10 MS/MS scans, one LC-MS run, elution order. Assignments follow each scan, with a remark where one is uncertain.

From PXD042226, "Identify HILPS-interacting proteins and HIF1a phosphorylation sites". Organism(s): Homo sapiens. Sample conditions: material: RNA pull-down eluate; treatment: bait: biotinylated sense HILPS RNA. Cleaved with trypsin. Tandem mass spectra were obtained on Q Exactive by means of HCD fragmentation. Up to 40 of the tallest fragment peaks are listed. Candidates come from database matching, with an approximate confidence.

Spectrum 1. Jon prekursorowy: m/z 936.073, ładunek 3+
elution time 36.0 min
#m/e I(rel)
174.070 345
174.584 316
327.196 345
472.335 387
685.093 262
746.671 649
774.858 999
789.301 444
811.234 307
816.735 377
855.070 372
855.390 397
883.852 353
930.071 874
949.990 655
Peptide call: unknown

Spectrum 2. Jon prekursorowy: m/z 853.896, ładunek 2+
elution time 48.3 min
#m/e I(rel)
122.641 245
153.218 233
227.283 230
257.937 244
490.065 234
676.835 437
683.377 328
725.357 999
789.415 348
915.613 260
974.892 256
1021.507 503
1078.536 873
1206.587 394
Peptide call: no peptide assigned

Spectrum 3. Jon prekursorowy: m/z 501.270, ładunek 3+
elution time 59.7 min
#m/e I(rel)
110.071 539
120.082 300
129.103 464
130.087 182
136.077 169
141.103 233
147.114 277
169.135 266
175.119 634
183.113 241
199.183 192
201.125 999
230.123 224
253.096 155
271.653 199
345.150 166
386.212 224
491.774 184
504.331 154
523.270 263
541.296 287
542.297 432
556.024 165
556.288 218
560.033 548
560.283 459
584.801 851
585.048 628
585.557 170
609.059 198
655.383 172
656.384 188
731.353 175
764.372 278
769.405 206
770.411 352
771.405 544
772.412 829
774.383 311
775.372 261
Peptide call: no reliable match

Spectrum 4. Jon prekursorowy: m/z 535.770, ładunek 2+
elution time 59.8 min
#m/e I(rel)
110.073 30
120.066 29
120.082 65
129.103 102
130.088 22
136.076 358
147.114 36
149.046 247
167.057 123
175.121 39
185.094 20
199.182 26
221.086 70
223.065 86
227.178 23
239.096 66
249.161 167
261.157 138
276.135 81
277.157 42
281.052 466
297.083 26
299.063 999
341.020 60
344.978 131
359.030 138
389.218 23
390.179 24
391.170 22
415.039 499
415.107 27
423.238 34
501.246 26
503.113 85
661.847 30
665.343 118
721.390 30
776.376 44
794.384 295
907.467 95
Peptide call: YLENQTFR
Posterior probability: 85%
Identified fragments:
- Imm-F, 120.082
- Imm-Y, 136.076
- y1+, 175.121
- a2+, 249.161
- b2+, 277.157
- y3+, 423.238
- y5+, 665.343
- y6-H2O+, 776.376
- y6+, 794.384
- y7+, 907.467

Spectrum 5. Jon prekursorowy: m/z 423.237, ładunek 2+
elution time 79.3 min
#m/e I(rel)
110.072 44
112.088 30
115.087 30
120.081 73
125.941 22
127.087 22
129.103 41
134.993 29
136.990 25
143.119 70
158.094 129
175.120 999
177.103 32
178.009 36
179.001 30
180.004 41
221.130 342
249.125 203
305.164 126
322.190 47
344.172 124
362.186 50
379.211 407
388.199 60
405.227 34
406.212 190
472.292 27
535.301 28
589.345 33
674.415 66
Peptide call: AGQIPGFR
Posterior probability: 25%
Identified fragments:
- Imm-R-NH3, 112.088
- Imm-F, 120.081
- y1-NH3+, 158.094
- y1+, 175.120
- y2-NH3+, 305.164
- y2+, 322.190
- y3-NH3+, 362.186
- y3+, 379.211
- y5+, 589.345

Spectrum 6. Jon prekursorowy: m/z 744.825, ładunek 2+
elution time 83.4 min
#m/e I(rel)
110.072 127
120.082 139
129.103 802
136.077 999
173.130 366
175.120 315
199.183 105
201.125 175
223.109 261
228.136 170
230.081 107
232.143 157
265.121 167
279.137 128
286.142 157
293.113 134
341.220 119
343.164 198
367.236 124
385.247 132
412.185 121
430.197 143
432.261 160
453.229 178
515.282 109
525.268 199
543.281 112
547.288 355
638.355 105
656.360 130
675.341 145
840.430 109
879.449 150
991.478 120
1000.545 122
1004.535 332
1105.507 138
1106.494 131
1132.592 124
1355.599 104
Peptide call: none found

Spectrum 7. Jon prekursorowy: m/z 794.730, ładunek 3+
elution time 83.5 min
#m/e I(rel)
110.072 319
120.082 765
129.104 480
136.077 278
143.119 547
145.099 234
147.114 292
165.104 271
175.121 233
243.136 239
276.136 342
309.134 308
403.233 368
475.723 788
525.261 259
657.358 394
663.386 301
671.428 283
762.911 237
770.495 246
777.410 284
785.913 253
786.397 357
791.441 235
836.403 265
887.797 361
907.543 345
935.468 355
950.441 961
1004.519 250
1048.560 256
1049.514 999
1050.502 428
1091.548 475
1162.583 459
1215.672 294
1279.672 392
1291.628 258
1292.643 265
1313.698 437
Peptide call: no confident match

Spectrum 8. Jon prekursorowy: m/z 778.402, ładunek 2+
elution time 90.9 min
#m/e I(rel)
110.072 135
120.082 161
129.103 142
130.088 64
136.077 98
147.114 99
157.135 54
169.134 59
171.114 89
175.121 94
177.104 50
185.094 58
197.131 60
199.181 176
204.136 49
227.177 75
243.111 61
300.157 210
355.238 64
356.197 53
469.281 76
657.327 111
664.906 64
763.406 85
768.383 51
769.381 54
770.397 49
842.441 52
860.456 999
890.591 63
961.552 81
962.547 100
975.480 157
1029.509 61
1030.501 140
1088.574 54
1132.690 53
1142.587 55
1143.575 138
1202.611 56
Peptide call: LGESLEETDLQPPK
Posterior probability: 50%
Not ruled out: NTGRPPGEAAEEAKK picked at isotope +1 (15%)
Different peptides fit this precursor.
Identified fragments, taking the likeliest candidate:
- y1-H2O+, 129.103
- y1-NH3+, 130.088
- y1+, 147.114
- b2+, 171.114
- b3+, 300.157
- y4+, 469.281
- precursor-H2O++, 769.381

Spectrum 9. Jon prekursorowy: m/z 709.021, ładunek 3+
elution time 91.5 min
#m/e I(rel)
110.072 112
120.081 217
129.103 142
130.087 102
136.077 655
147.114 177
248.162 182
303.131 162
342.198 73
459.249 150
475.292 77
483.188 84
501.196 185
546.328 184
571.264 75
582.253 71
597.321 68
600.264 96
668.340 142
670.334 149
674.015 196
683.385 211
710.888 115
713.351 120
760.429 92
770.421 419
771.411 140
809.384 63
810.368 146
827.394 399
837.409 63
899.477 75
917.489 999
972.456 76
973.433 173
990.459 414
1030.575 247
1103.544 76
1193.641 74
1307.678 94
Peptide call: no peptide assigned

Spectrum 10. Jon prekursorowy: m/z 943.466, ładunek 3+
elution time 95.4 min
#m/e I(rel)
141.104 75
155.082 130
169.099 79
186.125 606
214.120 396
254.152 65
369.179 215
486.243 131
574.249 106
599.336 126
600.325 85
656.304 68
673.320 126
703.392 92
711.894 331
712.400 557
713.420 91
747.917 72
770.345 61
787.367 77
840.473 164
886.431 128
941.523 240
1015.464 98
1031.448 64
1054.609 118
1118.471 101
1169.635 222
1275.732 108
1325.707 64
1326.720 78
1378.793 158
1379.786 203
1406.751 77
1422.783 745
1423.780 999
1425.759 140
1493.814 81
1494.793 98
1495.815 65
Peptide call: no peptide assigned